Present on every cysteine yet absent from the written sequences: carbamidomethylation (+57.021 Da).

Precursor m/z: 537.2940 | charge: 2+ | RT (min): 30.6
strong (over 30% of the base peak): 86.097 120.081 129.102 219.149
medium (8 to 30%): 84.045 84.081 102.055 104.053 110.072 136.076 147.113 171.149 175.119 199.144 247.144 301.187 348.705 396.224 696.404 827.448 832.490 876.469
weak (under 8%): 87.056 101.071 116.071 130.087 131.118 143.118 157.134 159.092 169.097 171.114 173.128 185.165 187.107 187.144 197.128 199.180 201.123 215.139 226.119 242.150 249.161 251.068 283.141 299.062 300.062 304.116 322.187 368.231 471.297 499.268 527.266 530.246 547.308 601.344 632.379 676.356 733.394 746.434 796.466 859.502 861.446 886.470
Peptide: FVMPQGLPGK (confident)
PTMs: none; Matched intensity: 60%; Neutral mass: 1072.573 Da
Ions assigned: 147.11 = y1 | 301.19 = y3 | 471.30 = y5 | 696.40 = y7 | 348.71 = y7²⁺ | 827.45 = y8 | 247.14 = b2 | 129.10 = y1-H2O | 130.09 = y1-NH3 | 187.11 = y2-NH3 | 219.15 = a2 | 143.12 = internal GL-CO | 171.11 = internal GL | 226.12 = internal PQ | 283.14 = internal PQG | 396.22 = internal PQGL | 84.05 = Q-NH3 immonium | 84.08 = K-NH3 immonium | 86.10 = L/I immonium | 101.07 = Q immonium | 104.05 = M immonium | 120.08 = F immonium

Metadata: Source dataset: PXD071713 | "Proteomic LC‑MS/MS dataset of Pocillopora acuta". Sample from Pocillopora acuta. Conditions of this sample: material: whole larvae (pool of 10); time: planula larva. Enzymatic digestion was performed using trypsin. The instrument was Q Exactive HF, and the fragmentation method was HCD.